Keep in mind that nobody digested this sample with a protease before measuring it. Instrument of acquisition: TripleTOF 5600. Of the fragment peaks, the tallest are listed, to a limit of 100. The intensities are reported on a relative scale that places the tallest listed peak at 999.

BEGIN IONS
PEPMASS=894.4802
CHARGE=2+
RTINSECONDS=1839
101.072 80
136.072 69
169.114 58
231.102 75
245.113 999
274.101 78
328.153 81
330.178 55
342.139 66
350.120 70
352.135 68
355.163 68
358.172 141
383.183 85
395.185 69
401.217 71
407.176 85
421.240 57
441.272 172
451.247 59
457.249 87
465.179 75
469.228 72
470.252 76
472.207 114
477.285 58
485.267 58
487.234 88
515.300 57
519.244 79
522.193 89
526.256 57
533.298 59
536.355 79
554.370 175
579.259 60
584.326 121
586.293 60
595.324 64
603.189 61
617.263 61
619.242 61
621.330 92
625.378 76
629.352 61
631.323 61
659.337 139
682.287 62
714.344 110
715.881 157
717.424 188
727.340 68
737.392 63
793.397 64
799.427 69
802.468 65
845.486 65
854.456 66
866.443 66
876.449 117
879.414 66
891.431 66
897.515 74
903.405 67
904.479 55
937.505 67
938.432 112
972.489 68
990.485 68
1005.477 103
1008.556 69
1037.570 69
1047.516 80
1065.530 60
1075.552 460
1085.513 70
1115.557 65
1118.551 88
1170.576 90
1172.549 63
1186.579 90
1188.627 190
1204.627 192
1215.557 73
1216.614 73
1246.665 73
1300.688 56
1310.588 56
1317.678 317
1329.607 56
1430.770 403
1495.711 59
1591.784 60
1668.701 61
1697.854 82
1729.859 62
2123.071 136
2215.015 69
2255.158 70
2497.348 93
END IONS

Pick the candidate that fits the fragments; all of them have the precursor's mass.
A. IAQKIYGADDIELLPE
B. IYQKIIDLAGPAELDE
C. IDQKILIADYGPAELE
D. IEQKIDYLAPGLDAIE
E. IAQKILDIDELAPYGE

Chosen: A (IAQKIYGADDIELLPE).

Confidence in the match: confident, 99%
Fragment matches:
y2+ 245.113
b4+ 441.272
b5+ 554.370
b6+ 717.424
b8+ 845.486
b10+ 1075.552
b11+ 1188.627
b12+ 1317.678
b12++ 659.337
b13+ 1430.770
b13++ 715.881
y11-H2O+ 1216.614
y14-H2O++ 793.397
b5-H2O+ 536.355
b11-H2O+ 1170.576
b11-NH3++ 586.293
b12-NH3+ 1300.688
Q immonium 101.072